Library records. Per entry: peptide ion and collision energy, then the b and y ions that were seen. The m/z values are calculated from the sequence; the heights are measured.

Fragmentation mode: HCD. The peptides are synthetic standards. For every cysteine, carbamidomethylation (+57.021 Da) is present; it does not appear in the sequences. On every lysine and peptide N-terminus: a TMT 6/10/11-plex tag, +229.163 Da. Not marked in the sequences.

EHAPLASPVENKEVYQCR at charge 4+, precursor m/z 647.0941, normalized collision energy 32
175.119	40	y1
248.639	160	b2++
284.158	250	b3++
332.684	350	b4++
359.213	70	b1
389.226	450	b5++
424.745	220	b6++
463.208	20	y3
468.261	120	b7++
496.272	400	b2
550.954	190	y11+++
566.322	50	b9++
567.309	899	b3
579.965	50	y12+++
606.324	40	y7++
626.271	60	y4
641.338	60	y14+++
663.345	160	y8++
673.689	150	y15+++
725.340	40	y5
727.867	250	y9++
777.401	190	y10++
825.927	999	y11++
848.483	80	b6
854.383	40	y6
869.443	490	y12++
904.962	589	y13++
935.515	50	b7
961.504	110	y14++
1010.030	100	y15++

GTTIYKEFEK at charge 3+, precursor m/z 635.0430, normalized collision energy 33
287.192	90	b1
376.276	599	y1
388.239	210	b2
489.287	150	b3
505.318	220	y2
561.850	330	b6++
569.847	280	y5++
602.371	270	b4
626.371	999	b7++
651.379	500	y6++
652.387	559	y3
699.905	340	b8++
707.921	170	y7++
758.445	300	y8++
764.427	539	b9++
765.434	150	b5
781.429	290	y4
808.969	250	y9++

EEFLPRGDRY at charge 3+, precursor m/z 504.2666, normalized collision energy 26
338.182	294	y2
359.213	118	b1
382.196	59	y6++
438.738	59	y7++
488.255	823	b2
501.285	118	b6++
510.231	176	y4
512.272	646	y8++
576.793	118	y9++
587.309	529	b8++
635.324	999	b3
748.408	235	b4

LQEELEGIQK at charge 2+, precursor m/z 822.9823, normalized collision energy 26
343.254	759	b1
376.276	679	y1
471.313	440	b2
504.334	689	y2
600.355	519	b3
617.418	130	y3
674.440	999	y4
729.398	639	b4
803.482	519	y5
842.482	440	b5
916.567	480	y6
971.525	929	b6
1028.546	310	b7
1045.609	430	y7
1141.630	559	b8
1174.652	330	y8
1269.689	440	b9
1302.710	609	y9